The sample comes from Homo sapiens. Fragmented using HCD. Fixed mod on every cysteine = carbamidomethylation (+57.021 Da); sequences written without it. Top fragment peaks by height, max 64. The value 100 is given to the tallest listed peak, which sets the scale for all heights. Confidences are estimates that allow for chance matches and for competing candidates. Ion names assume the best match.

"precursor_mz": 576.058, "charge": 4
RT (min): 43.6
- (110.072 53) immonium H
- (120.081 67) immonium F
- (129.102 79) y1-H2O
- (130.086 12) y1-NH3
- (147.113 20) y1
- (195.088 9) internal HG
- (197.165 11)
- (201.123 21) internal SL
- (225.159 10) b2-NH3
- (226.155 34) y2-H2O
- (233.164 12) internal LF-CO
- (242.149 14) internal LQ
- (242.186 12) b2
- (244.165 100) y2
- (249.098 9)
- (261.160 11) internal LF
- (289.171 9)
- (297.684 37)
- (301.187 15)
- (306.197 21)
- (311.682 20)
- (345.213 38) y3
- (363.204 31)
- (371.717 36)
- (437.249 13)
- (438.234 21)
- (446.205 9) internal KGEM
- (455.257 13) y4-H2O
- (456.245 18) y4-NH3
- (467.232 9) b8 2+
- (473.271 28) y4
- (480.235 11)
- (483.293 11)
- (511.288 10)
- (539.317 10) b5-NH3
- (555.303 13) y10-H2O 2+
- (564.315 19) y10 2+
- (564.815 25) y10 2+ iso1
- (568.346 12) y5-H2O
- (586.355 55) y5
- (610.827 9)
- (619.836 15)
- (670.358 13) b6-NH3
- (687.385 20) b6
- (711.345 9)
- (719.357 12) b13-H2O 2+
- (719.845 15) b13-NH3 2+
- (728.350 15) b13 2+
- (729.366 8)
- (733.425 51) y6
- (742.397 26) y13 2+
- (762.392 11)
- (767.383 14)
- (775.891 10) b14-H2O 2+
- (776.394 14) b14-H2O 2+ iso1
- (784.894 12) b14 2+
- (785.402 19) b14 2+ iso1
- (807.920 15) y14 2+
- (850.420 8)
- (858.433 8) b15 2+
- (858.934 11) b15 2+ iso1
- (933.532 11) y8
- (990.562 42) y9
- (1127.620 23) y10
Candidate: KLKGEMMDLQHGSLFLQTPK
Confidence in the match: 0.99
Chemical formula: C102H169N27O29S2 | Monoisotopic mass: 2300.2021 Da | Bonds covered: 14 of 19 | Measured neutral mass: 2300.203 Da | Stretches of unproven order: K1-L2, K3-M6, L9-Q10